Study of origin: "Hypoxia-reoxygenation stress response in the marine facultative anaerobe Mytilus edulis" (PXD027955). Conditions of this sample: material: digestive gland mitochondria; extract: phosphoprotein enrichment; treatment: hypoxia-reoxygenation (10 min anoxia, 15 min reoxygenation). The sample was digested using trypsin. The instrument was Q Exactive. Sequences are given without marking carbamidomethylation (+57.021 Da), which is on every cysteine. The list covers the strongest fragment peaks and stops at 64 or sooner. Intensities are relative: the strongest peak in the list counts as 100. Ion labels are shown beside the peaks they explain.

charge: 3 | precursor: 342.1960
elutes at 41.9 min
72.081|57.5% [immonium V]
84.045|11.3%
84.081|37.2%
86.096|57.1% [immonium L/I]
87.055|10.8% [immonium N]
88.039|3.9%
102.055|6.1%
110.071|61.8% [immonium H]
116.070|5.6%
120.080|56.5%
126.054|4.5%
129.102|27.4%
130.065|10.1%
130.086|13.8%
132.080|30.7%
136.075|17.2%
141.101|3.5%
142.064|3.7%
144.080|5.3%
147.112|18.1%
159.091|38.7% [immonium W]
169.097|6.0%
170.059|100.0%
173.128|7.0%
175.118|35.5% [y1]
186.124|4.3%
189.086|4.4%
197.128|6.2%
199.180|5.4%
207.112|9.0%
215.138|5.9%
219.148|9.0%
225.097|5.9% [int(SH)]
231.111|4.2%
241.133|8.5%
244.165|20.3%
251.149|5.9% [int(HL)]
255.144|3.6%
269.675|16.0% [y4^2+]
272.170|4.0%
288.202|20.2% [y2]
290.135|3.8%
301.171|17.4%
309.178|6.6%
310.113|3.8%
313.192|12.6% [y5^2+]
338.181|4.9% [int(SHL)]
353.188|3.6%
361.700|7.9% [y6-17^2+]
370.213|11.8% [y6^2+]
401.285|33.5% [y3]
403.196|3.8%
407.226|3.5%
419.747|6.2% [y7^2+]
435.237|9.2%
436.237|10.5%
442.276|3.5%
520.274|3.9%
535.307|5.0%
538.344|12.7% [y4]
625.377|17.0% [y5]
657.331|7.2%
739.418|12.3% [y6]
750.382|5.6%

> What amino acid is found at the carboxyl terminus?
Arginine, symbol R.

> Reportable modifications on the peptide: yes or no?
No modifications to list.

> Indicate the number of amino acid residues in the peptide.
Number of residues: 8.

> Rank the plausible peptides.
- WVNSHLIR: 0.99

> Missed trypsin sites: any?
Zero missed sites.

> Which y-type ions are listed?
y1, y2, y3, y4, y5, y6 and y7.